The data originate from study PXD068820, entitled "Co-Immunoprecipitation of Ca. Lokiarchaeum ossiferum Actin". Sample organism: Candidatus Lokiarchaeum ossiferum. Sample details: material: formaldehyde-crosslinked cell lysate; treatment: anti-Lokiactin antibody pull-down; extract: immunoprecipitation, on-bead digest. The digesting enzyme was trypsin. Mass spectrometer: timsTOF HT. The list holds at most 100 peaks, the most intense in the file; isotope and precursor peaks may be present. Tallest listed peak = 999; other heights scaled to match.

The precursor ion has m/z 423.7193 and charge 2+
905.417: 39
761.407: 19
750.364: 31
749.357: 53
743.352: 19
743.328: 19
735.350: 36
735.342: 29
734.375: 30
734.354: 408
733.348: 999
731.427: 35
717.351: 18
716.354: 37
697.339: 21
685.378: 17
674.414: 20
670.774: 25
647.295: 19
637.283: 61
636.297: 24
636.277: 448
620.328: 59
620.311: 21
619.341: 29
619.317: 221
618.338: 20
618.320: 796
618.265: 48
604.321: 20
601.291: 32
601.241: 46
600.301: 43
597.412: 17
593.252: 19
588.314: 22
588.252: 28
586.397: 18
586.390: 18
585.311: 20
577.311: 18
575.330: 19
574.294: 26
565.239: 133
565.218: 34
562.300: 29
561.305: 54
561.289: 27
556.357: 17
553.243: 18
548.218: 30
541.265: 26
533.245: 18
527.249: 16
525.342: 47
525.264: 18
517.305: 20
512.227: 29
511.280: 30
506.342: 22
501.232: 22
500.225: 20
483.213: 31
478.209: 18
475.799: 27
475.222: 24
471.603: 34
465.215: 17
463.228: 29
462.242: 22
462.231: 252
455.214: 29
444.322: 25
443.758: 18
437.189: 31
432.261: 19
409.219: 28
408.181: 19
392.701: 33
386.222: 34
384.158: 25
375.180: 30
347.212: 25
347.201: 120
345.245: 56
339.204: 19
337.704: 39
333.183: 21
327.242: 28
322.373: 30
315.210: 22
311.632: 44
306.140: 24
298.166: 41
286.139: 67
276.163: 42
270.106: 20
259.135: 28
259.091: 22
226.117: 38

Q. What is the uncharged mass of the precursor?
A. 845.424 Da, from (m/z − 1.00728) × 2.

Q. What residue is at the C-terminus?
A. R, arginine.

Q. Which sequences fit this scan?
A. IDGVDATR
Certainty: very strong
Alternative assignments: n/a

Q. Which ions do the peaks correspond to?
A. y2-NH3 at 259.135 | y2 at 276.163 | b3 at 286.139 | y3 at 347.201 | y4 at 462.231 | b5 at 500.225 | y5 at 561.305 | y6-H2O at 600.301 | y6-NH3 at 601.291 | y6 at 618.320 | y7 at 733.348 | y7 isotope at 734.354

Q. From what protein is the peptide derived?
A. DNA-directed RNA polymerase subunit Rpo1C (rpo1C, A0ABY6HP60), residues 270 to 277.

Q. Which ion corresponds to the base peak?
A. m/z 733.348 corresponds to y7, i.e. the last 7 residues (DGVDATR), charge 1+.

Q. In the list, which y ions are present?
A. y2, y3, y4, y5, y6 and y7.

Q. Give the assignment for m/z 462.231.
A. Peak m/z 462.231 -> y4: the last 4 residues (DATR), charge 1+.